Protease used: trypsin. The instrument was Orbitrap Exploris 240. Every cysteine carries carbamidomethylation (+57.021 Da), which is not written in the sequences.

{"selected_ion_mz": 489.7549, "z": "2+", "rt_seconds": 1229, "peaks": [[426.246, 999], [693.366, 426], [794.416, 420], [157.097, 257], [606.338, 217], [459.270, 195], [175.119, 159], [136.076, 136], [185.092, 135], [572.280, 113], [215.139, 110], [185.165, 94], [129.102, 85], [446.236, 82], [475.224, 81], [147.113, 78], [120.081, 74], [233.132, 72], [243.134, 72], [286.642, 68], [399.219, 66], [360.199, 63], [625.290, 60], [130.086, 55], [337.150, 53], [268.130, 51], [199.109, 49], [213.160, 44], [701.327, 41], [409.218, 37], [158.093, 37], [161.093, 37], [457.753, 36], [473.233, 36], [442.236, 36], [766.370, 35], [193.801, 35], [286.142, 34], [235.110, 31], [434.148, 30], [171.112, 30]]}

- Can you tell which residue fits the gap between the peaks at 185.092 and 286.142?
  Difference 101.050, in line with threonine (T) (residue mass 101.048).

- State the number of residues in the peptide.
  Number of residues: 9.

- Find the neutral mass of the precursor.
  Subtract 1.00728 from the m/z and multiply the result by 2: 977.495 Da.

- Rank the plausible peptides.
  SPTSFGQVR, 0.99

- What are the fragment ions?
  Imm-F 120.081; a2 157.097; y1-NH3 158.093; int. PT-CO 171.112; y1 175.119; b2 185.092; int. PT 199.109; int. SF 235.110; b3-H2O 268.130; b3 286.142; y4-NH3 442.236; y8 2+ 446.236; y4 459.270; y5 606.338; y6 693.366; y7 794.416

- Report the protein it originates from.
  Dirigent protein (OLEA9_A000981, A0A8S0TDA6), residues 74 to 82 (other genes whose proteins hold it: 8).

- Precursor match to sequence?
  The calculated m/z comes out at 489.7538, for an error of +2.2 ppm.